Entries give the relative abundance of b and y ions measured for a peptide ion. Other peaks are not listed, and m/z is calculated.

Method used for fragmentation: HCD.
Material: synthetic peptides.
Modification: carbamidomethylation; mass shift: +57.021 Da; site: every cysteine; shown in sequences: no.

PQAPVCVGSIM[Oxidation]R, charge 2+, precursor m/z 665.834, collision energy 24
175.119,1%[y1] 226.119,55%[b2]
297.156,77%[b3] 493.277,5%[b5]
517.760,13%[y9++] 553.278,31%[y10++]
579.292,13%[y5] 617.308,6%[y11++]
653.308,4%[b6] 678.360,4%[y6]
752.376,6%[b7] 838.391,10%[y7]
937.459,2%[y8] 1034.512,100%[y9]
1105.549,55%[y10] 1233.608,1%[y11]

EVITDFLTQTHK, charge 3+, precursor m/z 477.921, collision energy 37
147.113,12%[y1] 229.118,14%[b2]
284.172,51%[y2] 307.666,3%[y5++]
342.202,2%[b3] 364.208,7%[y6++]
385.219,40%[y3] 437.743,14%[y7++]
495.256,17%[y8++] 513.278,17%[y4]
545.780,8%[y9++] 558.277,1%[b5]
614.326,100%[y5] 727.410,45%[y6]
874.478,28%[y7] 989.505,17%[y8]
1090.553,9%[y9]

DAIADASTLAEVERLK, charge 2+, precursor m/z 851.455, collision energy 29
187.071,40%[b2] 300.155,100%[b3]
371.193,30%[b4] 416.298,11%[y3]
486.219,9%[b5] 545.341,13%[y4]
608.848,31%[y11++] 644.409,11%[y5]
701.880,50%[y13++] 758.422,36%[y14++]
773.452,29%[y6] 793.941,17%[y15++]
844.489,83%[y7] 957.573,41%[y8]
1058.620,51%[y9] 1145.652,82%[y10]
1216.690,47%[y11] 1331.717,86%[y12]
1402.754,83%[y13]

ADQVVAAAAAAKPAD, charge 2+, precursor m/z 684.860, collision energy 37
187.071,21%[b2] 205.082,3%[y2]
302.135,57%[y3] 315.130,100%[b3]
414.198,38%[b4] 430.230,29%[y4]
501.267,9%[y5] 513.267,7%[b5]
572.304,7%[y6] 584.304,6%[b6]
643.341,7%[y7] 655.341,5%[b7]
714.378,7%[y8] 726.378,3%[b8]
785.415,6%[y9] 797.415,2%[b9]
856.452,9%[y10] 955.521,5%[y11]